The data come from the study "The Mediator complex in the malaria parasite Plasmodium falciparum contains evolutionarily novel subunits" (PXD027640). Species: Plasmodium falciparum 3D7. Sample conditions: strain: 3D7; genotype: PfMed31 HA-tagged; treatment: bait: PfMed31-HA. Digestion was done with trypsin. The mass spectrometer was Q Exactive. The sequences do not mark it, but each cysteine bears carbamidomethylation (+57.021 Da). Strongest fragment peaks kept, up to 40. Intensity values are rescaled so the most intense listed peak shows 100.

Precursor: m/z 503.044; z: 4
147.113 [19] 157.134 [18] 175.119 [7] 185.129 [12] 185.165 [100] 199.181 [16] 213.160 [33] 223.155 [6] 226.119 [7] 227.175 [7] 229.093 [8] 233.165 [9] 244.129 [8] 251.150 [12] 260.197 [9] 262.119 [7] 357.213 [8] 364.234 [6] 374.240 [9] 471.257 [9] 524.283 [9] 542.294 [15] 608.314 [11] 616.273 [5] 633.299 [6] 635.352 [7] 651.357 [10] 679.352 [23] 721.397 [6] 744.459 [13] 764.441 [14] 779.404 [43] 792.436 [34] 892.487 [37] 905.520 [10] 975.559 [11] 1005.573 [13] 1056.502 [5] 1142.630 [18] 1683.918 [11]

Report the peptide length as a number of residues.
Residues: 18.

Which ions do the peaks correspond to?
- 147.113: y1
- 157.134: IA-CO internal
- 185.129: IA internal
- 185.165: a2
- 199.181: IL-CO internal
- 213.160: b2
- 223.155: IH-CO internal
- 227.175: IL internal
- 229.093: NN internal
- 244.129: DK internal
- 251.150: IH internal
- 260.197: y2
- 262.119: FN internal
- 357.213: y3-NH3
- 364.234: IHI internal
- 374.240: y3
- 471.257: y4-NH3
- 635.352: y5
- 779.404: y7
- 892.487: y8
- 1005.573: y9
- 1142.630: y10
- 1683.918: y15

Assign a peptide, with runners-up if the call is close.
  IVIANDKIHILGSFNNIK [high, 99%]

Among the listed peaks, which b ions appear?
b2.

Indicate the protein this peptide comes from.
Pre-rRNA-processing protein PNO1, putative (PF3D7_1469300, Q8IKE4), residues 212 to 229.

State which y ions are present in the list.
y1, y2, y3, y5, y7, y8, y9, y10 and y15.

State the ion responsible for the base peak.
At m/z 185.165 the ion is a2, which denotes the first 2 residues (IV), charge 1+, minus CO.